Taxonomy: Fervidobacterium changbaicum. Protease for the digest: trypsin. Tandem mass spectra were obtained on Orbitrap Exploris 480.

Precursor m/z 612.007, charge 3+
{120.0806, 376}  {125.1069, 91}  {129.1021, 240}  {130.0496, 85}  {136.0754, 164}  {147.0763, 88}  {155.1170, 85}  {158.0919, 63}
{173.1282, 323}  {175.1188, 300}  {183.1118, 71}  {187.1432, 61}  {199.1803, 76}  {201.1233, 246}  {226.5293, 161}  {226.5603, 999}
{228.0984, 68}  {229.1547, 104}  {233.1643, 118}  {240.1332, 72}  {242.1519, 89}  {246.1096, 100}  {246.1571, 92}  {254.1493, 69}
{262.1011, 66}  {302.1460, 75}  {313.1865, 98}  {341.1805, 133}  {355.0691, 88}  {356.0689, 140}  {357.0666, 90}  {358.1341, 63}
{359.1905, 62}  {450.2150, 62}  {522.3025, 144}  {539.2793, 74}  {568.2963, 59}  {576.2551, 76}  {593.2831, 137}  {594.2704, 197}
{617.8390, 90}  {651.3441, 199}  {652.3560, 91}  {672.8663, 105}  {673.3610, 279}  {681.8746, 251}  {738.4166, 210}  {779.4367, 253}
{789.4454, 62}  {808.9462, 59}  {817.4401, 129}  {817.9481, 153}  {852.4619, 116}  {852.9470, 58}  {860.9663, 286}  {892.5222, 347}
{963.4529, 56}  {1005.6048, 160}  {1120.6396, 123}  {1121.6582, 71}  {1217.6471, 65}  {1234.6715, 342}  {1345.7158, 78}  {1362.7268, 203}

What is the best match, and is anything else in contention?
LSGTIQNDILKEYIAR [very high, 99%]

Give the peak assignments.
136.0754 → imm. Y
158.0919 → y1-NH3
173.1282 → a2
175.1188 → y1
183.1118 → b2-H2O
201.1233 → b2
228.0984 → int(SGT-H2O)
240.1332 → b3-H2O
246.1096 → int(SGT)
246.1571 → y2
341.1805 → b4-H2O
358.1341 → int(QND)
359.1905 → b4
522.3025 → y4
617.8390 → y10++
651.3441 → y5
672.8663 → y11-H2O++
673.3610 → y11-NH3++
681.8746 → y11++
738.4166 → y12++
779.4367 → y6
808.9462 → y14-NH3++
817.4401 → y14++
817.9481 → y14++ isotope
852.4619 → y15-NH3++
860.9663 → y15++
892.5222 → y7
1005.6048 → y8
1120.6396 → y9
1217.6471 → y10-NH3
1234.6715 → y10
1345.7158 → y11-NH3
1362.7268 → y11